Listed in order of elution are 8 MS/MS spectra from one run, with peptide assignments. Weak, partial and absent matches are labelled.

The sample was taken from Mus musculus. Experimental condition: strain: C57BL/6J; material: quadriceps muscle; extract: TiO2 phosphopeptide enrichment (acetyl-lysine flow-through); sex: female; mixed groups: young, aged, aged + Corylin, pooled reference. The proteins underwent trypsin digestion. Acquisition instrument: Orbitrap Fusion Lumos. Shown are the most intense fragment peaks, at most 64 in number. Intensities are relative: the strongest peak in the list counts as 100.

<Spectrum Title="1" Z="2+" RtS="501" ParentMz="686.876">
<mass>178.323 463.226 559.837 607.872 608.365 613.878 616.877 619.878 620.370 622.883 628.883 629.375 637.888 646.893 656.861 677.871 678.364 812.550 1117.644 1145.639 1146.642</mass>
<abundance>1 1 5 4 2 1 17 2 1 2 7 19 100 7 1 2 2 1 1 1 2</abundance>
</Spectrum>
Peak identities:
463.226,y5
637.888,p-H3PO4 2+
677.871,p-H2O 2+
678.364,p-NH3 2+
812.550,b3-H3PO4
Likeliest peptide: (tmt)-RK(tmt)S(ph)GSGSR (prob. 60%) or something else (prob. 40%)

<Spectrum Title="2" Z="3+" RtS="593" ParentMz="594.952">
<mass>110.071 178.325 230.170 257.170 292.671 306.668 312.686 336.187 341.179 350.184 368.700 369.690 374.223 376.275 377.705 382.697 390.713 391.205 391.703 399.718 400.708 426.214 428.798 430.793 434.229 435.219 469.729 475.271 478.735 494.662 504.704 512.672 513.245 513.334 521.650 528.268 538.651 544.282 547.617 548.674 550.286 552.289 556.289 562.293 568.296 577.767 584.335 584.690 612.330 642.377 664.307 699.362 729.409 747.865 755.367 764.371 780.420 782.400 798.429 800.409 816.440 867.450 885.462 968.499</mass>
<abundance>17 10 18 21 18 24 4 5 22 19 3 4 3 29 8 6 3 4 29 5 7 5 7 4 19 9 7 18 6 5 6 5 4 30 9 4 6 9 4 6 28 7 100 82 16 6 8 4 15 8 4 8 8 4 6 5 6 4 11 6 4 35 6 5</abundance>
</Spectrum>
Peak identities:
110.071,Imm-H
230.170,intact tag
257.170,y2 2+
306.668,b4 2+
312.686,y3-H2O 2+
341.179,b5-H2O 2+
350.184,b5 2+
374.223,b2
376.275,y1
391.703,b6-H2O 2+
399.718,y5-H2O 2+
400.708,b6 2+
435.219,b7-H3PO4 2+
475.271,b3
478.735,b8-H3PO4 2+
513.334,y2
562.293,p-H3PO4 3+
584.335,a4
612.330,b4
642.377,y3
699.362,b5
729.409,y4
782.400,b6-H2O
798.429,y5-H2O
800.409,b6
816.440,y5
885.462,y6-H3PO4
Likeliest peptide: (tmt)-GSTHSTS(ph)SSEHK(tmt) (prob. 80%) or (tmt)-GSTHSTSS(ph)SEHK(tmt) (prob. 20%)
Localization is not certain.
From protein: Trafficking protein particle complex subunit 10 (Trappc10, Q3TLI0)
Protein positions: 1207-1218

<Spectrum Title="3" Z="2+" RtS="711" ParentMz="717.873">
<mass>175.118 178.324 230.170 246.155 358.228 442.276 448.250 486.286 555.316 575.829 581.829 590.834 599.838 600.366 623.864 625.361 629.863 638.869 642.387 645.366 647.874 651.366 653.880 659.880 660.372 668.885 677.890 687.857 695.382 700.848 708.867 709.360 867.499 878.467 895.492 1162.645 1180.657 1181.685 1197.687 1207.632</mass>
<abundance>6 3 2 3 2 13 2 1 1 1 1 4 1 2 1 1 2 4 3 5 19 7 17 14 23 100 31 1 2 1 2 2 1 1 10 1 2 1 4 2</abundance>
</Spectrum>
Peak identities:
175.118,y1
230.170,intact tag
246.155,y2
358.228,b1
442.276,y4
448.250,b6-H3PO4 2+
486.286,b2
581.829,b9-H3PO4 2+
625.361,b3-NH3
642.387,b3
668.885,p-H3PO4 2+
695.382,y7-H3PO4
708.867,p-H2O 2+
709.360,p-NH3 2+
895.492,b6-H3PO4
1162.645,b9-H3PO4
Likeliest peptide: (tmt)-QQRPSS(ph)PVAR (prob. 90%) or (tmt)-QQRPS(ph)SPVAR (prob. 5%)
Localization is not certain.
Monoisotopic mass: 1433.7343 Da
Cleavages seen: 6 of 9
From protein: E3 ubiquitin-protein ligase RNF6 (Rnf6, Q9DBU5)
Protein positions: 178-187
Stretches of unproven order: P4-S6, P7-V8

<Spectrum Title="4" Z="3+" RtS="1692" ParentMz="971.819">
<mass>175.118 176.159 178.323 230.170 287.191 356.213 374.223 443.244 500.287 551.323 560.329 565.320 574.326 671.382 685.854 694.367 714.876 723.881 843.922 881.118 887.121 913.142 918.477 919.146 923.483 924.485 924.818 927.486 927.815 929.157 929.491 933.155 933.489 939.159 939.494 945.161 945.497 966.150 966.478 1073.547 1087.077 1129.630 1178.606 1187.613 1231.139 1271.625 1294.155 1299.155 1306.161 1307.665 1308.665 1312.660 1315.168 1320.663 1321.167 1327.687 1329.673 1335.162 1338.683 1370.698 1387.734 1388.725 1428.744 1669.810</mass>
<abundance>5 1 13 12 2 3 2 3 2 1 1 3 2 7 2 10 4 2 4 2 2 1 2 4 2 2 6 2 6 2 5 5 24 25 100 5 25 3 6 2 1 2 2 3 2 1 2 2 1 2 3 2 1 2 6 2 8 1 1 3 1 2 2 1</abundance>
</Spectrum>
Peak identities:
175.118,y1
230.170,intact tag
287.191,b1
356.213,b2-H2O
374.223,b2
443.244,b3-H3PO4
500.287,y9 2+
565.320,b9-H3PO4 2+
574.326,y5
671.382,y6
685.854,y13-NH3 2+
694.367,y13 2+
714.876,b12-H3PO4 2+
843.922,y16 2+
939.159,p-H3PO4 3+
966.150,p-NH3 3+
966.478,p-NH3 3+ isotope
1129.630,b9-H3PO4
1178.606,y22-NH3 2+
1370.698,y13-NH3
1387.734,y13
1388.725,y13 isotope
1428.744,b12-H3PO4
1669.810,y16-NH3
Likeliest peptide: (tmt)-GSS(ph)GGSGAK(tmt)PSDTASEATRPATLNR (prob. 60%) or (tmt)-GSSGGS(ph)GAK(tmt)PSDTASEATRPATLNR (prob. 20%) or (tmt)-GS(ph)SGGSGAK(tmt)PSDTASEATRPATLNR (prob. 10%)
Localization is not certain.
From protein: Eukaryotic translation initiation factor 4 gamma 1 (Eif4g1, Q6NZJ6)
Protein positions: 1100-1124

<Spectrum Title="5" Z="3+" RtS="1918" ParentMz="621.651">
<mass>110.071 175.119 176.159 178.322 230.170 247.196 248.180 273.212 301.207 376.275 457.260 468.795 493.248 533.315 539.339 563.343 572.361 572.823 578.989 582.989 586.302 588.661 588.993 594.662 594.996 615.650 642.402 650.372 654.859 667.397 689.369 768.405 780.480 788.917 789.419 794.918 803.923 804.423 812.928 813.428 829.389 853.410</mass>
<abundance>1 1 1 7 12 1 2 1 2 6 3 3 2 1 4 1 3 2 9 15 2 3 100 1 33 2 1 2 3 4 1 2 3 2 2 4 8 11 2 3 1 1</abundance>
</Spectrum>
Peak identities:
230.170,intact tag
273.212,a1
301.207,b1
376.275,y1
457.260,b3-H3PO4
468.795,y5 2+
493.248,b7-H3PO4 2+
533.315,y6 2+
539.339,y2
586.302,b4-H3PO4
588.993,p-H3PO4 3+
615.650,p-H2O 3+
650.372,y3-NH3
654.859,y8 2+
667.397,y3
689.369,y9-H3PO4 2+
780.480,y4
829.389,b6-H3PO4
Likeliest peptide: (tmt)-ASS(ph)ENERLQYK(tmt) (prob. 85%) or (tmt)-AS(ph)SENERLQYK(tmt) (prob. 10%)
Localization is not certain.
Monoisotopic mass: 1861.9341 Da
Cleavages seen: 8 of 10
From protein: UV radiation resistance-associated protein (Uvrag, Q8K245)
Protein positions: 506-516
Stretches of unproven order: S2-S3, E4-N5

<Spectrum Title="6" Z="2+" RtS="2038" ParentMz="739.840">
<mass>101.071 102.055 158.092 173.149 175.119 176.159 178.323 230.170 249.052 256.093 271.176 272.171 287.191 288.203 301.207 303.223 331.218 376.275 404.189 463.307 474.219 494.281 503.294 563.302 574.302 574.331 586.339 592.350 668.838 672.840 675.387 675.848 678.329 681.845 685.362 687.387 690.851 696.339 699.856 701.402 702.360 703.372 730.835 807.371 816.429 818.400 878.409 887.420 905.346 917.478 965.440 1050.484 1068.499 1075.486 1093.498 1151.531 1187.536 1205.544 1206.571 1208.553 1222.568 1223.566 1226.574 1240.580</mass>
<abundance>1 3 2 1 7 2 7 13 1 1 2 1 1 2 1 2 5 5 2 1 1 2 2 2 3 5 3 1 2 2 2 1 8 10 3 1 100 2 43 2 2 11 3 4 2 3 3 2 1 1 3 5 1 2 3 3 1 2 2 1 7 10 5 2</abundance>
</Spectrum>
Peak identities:
101.071,Imm-Q
102.055,Imm-E
158.092,y1-NH3
175.119,y1
230.170,intact tag
271.176,y2-NH3
288.203,y2
303.223,a1
331.218,b1
494.281,b2
503.294,y4
563.302,b3-H3PO4
574.331,y5
678.329,b4-H3PO4
685.362,y6-H2O
690.851,p-H3PO4 2+
703.372,y6
730.835,p-H2O 2+
807.371,b5-H3PO4
818.400,y7
878.409,b6-H3PO4
887.420,y8-H3PO4
905.346,b5
965.440,b7-H3PO4
1050.484,y9-H3PO4
1093.498,b8-H3PO4
Likeliest peptide: (tmt)-TYS(ph)DEASQLR (prob. 99%)
Monoisotopic mass: 1477.6653 Da
Cleavages seen: 8 of 9
From protein: Rab11 family-interacting protein 5 (Rab11fip5, Q8R361)
Protein positions: 305-314
Stretches of unproven order: S7-Q8

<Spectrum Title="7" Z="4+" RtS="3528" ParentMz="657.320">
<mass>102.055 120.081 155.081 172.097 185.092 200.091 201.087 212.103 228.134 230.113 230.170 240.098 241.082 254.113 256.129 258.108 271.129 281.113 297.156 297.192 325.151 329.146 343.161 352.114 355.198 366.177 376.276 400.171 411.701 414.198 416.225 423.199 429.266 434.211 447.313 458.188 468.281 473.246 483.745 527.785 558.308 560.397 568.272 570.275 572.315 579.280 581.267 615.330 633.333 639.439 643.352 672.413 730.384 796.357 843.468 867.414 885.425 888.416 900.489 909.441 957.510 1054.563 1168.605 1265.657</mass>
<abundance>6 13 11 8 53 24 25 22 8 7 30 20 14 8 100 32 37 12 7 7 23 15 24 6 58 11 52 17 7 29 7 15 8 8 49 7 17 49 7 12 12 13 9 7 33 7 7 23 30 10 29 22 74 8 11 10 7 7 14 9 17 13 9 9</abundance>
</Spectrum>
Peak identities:
155.081,int PG
185.092,b2
212.103,int PGG
228.134,a3
230.113,int ASA
256.129,b3
297.156,int PAGA
355.198,b4
366.177,int PGGPG
416.225,y4
423.199,int PGGPGG
468.281,b5
473.246,y5
527.785,y12 2+
572.315,y6
633.333,y15 2+
643.352,y7
730.384,y8
843.468,y9
900.489,y10
957.510,y11
1054.563,y12
1168.605,y14
1265.657,y15
Likeliest peptide: (ac)-AAAVLSGASAGS(ph)PAGAPGGPGGLSAVGSGPR (prob. 60%) or (ac)-AAAVLSGAS(ph)AGSPAGAPGGPGGLSAVGSGPR (prob. 25%) or (ac)-AAAVLS(ph)GASAGSPAGAPGGPGGLSAVGSGPR (prob. 10%)
Localization is not certain.
From protein: Proline-, glutamic acid- and leucine-rich protein 1 (Pelp1, Q9DBD5)
Protein positions: 2-32

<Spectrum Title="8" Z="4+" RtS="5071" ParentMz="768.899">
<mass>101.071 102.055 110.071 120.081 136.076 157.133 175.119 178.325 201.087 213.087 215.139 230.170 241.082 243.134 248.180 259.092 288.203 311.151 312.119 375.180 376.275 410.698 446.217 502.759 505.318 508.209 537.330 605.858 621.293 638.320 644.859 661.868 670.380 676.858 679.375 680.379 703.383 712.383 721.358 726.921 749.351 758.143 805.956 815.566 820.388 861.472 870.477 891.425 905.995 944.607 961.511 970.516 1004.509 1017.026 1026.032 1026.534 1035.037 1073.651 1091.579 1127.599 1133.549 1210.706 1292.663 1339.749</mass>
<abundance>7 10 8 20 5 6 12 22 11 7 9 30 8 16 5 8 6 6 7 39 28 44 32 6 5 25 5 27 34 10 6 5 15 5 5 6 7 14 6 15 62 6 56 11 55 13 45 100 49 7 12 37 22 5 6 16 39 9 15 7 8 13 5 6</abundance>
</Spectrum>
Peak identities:
101.071,Imm-Q
102.055,Imm-E
110.071,Imm-H
175.119,y1
201.087,int EA
215.139,int EL-CO
230.170,intact tag
241.082,int EE-H2O
243.134,int EL
259.092,int EE
288.203,y2
508.209,b2
537.330,y7 2+
605.858,y8 2+
621.293,b3
661.868,y9-NH3 2+
670.380,y9 2+
721.358,a4
726.921,y10 2+
749.351,b4
805.956,y12 2+
815.566,y5
820.388,b5
861.472,y13-H2O 2+
870.477,y13 2+
891.425,b6
905.995,y14 2+
944.607,y6
961.511,y15-H2O 2+
970.516,y15 2+
1004.509,b7
1026.032,y16-H2O 2+
1026.534,y16-NH3 2+
1035.037,y16 2+
1073.651,y7
1091.579,y17 2+
1133.549,b8
1210.706,y8
1339.749,y9
Likeliest peptide: (tmt)-C(mmts)ELQAALEEAEASLEHEEGK(tmt)ILR (prob. 50%) or (tmt)-C(mmts)EIQAALEEAEASLEHEEGK(tmt)ILR (prob. 50%)
The I/L forms fit the peaks equally well.